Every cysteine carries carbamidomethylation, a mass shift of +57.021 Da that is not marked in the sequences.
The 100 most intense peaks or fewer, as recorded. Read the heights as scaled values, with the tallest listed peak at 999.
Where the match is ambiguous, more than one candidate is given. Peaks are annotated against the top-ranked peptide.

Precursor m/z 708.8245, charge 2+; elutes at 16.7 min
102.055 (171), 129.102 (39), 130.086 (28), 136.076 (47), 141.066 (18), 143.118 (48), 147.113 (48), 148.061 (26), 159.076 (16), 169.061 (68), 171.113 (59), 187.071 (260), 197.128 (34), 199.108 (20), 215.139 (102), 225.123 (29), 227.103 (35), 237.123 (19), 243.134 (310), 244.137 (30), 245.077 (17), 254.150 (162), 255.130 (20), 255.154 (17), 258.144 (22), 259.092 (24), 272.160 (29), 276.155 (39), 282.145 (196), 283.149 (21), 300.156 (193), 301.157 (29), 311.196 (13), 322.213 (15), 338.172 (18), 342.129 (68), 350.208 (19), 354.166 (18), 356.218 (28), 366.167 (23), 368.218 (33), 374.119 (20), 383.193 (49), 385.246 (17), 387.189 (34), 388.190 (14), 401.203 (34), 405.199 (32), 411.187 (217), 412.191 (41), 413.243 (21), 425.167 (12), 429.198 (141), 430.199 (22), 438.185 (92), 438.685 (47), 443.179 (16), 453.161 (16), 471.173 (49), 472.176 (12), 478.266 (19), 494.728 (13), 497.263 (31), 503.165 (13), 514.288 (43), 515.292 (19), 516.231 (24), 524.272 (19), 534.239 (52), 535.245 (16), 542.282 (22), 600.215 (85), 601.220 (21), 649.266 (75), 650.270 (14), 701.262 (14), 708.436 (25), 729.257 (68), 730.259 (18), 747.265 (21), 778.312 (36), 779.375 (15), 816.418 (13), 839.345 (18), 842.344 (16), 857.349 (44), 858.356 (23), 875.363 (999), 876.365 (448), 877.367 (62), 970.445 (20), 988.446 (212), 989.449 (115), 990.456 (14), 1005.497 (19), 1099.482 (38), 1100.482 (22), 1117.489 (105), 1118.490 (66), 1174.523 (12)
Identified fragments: 147.113 (y1); 276.155 (y2); 405.199 (y3); 534.239 (y4); 649.266 (y5); 778.312 (y6); 875.363 (y7); 438.185 (y7²⁺); 988.446 (y8); 494.728 (y8²⁺); 1117.489 (y9); 187.071 (b2); 300.156 (b3); 429.198 (b4); 542.282 (b5); 129.102 (y1-H2O); 130.086 (y1-NH3); 258.144 (y2-H2O); 387.189 (y3-H2O); 516.231 (y4-H2O); 857.349 (y7-H2O); 970.445 (y8-H2O); 1099.482 (y9-H2O); 169.061 (b2-H2O); 282.145 (b3-H2O); 411.187 (b4-H2O); 524.272 (b5-H2O); 102.055 (a1); 159.076 (a2); 272.160 (a3); 401.203 (a4); 514.288 (a5); 143.118 (int(GL-CO)); 171.113 (int(GL)); 199.108 (int(PE-CO)); 215.139 (int(LE-CO)); 225.123 (int(LE-H2O)); 227.103 (int(PE)); 243.134 (int(LE)); 245.077 (int(ED)); 259.092 (int(EE)); 342.129 (int(PED)); 356.218 (int(LEL)); 374.119 (int(EDE)); 413.243 (int(GLEL)); 471.173 (int(PEDE)); 503.165 (int(EDEE)); 600.215 (int(PEDEE)); 729.257 (int(PEDEEE)); 244.137 (int(LE)+i); 283.149 (b3-H2O+i); 301.157 (b3+i); 388.190 (y3-H2O+i); 412.191 (b4-H2O+i); 430.199 (b4+i); 438.685 (y7²⁺+i); 472.176 (int(PEDE)+i); 515.292 (a5+i); 535.245 (y4+i); 601.220 (int(PEDEE)+i); 650.270 (y5+i); 730.259 (int(PEDEEE)+i); 858.356 (y7-H2O+i); 876.365 (y7+i); 877.367 (y7+2i); 989.449 (y8+i); 990.456 (y8+2i); 1100.482 (y9-H2O+i); 1118.490 (y9+i)
First choice: EGLELPEDEEEK [99%]
Elemental formula: C59H93N13O27
Calculated mass: 1415.6304 Da
Mass error: +2.9 ppm
Intensity explained: 87%
Bond coverage: 10 of 11
Measured neutral mass: 1415.634 Da
Order not fixed by the main ion series: E1-G2

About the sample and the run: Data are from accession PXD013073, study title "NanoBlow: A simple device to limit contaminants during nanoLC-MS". organism=Mus musculus. Conditions of this sample: material: brain tryptic digest; dose: 500 ng peptide injected. Proteolytic enzyme: trypsin. The mass spectrometer used was Q Exactive, with HCD as the fragmentation method.